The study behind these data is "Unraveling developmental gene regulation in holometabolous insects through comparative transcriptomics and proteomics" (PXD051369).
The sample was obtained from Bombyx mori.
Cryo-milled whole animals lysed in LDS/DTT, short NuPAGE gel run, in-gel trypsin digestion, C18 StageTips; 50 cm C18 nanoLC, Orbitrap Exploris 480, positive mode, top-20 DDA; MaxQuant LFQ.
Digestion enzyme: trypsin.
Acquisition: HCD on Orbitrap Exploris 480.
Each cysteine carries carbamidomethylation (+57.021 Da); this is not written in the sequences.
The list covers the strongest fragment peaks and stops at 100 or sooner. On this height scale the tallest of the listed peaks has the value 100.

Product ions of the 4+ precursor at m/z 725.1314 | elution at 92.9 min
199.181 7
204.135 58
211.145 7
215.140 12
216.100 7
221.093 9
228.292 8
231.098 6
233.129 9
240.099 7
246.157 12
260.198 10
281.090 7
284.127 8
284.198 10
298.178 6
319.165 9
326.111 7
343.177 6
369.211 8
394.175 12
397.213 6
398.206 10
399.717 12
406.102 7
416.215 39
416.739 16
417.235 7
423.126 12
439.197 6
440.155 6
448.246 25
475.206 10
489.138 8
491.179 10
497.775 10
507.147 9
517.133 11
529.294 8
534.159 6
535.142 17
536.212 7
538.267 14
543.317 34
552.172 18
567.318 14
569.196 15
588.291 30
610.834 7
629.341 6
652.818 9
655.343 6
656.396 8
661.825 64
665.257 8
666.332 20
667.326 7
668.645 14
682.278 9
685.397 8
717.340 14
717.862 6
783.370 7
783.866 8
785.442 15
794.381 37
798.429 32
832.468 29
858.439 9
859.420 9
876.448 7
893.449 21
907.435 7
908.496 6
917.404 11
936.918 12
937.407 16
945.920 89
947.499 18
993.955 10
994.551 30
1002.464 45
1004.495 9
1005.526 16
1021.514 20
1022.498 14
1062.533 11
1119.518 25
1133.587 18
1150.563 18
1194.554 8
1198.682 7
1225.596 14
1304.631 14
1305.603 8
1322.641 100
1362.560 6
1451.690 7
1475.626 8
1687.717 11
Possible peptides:
#1 AEHHLPLPVPLSAATNVEQVQQYEAR, confident, 99%
Modified residues: none
Chemical formula: C128H201N37O40
Theoretical neutral mass: 2896.4832 Da
Precursor mass error: +4.6 ppm
Share of listed intensity explained: 20%
Bond coverage: 12 of 25
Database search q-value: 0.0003
Observed mass: 2896.496 Da
Residues whose order the peaks leave open: A1-H4, P10-V17, Y23-E24, A25-R26
Marked peaks: {"y2": 246.157, "PLS internal": 298.178, "b6++": 343.177, "PLSA internal": 369.211, "b7++": 399.717, "b8++": 448.246, "b4": 475.206, "b9++": 497.775, "y4": 538.267, "b5": 588.291, "b6-H2O": 667.326, "y6": 794.381, "b7": 798.429, "y7": 893.449, "b9": 994.551, "y8-NH3": 1004.495, "y8": 1021.514, "y9": 1150.563}